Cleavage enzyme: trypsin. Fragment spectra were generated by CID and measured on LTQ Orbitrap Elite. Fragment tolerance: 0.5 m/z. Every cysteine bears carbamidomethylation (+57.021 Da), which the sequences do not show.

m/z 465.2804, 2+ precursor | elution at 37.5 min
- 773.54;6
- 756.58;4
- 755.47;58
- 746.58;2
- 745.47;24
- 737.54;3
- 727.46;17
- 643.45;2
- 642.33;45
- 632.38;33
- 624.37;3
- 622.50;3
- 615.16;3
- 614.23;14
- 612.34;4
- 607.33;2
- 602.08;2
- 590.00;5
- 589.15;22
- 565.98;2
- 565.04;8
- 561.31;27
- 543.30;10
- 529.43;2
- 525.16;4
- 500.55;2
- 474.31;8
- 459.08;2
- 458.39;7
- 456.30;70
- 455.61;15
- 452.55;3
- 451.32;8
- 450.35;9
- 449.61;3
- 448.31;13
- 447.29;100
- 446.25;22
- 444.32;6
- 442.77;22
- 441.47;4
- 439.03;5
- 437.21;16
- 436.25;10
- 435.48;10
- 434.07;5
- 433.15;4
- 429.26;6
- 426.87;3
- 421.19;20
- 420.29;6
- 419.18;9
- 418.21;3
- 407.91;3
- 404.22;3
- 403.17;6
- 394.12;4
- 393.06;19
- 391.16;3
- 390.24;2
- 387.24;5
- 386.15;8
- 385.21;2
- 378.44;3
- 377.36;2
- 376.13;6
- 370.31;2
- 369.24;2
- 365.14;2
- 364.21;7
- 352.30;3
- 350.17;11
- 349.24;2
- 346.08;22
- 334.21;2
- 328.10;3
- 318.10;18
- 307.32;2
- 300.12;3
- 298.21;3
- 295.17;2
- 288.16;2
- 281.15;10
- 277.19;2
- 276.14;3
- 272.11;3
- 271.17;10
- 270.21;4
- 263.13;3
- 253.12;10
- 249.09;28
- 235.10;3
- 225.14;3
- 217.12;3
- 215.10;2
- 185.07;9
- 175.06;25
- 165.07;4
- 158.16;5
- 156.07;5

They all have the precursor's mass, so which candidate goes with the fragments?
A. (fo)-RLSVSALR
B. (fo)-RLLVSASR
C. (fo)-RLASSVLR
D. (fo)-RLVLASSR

Final answer: C, (fo)-RLASSVLR. Matched b and y fragment ions: 11 for A, 8 for B, 17 for C and 9 for D.

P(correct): 0.90
Interpreted peaks: y1 175.06; b1 185.07; y2-NH3 271.17; b2-NH3 281.15; y2 288.16; b2 298.21; b3-NH3 352.30; y4 474.31; b5 543.30; y5 561.31; b6-H2O 624.37; y6 632.38; b6 642.33; b6 isotope 643.45; y7-H2O or a7 727.46; b7-H2O 737.54; y7 745.47; y7 isotope 746.58; b7 755.47; b7 isotope 756.58